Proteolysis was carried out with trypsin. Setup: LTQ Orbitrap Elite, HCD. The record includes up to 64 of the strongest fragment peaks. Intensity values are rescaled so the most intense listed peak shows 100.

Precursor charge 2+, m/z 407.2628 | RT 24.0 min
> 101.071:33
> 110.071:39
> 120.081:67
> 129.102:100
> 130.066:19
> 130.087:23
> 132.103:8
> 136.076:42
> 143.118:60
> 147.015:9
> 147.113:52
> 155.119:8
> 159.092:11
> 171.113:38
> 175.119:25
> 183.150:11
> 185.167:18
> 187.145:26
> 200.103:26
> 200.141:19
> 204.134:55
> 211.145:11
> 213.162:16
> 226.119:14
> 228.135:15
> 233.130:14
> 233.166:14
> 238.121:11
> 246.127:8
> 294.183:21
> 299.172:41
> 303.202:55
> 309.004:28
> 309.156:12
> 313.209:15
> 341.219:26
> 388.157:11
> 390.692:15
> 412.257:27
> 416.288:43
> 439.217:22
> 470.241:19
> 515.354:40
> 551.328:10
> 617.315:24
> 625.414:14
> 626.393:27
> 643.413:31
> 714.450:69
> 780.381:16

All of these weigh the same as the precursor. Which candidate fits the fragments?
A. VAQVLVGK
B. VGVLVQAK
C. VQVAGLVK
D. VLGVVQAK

Answer A: VAQVLVGK.

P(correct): 99%
Annotated peaks: 101.071 (immonium Q); 129.102 (y1-H2O+); 130.087 (y1-NH3+); 143.118 (a2+); 147.113 (y1+); 171.113 (b2+); 204.134 (y2+); 299.172 (b3+); 303.202 (y3+); 341.219 (internal QVL); 412.257 (internal AQVL); 416.288 (y4+); 515.354 (y5+); 626.393 (y6-NH3+); 643.413 (y6+); 714.450 (y7+)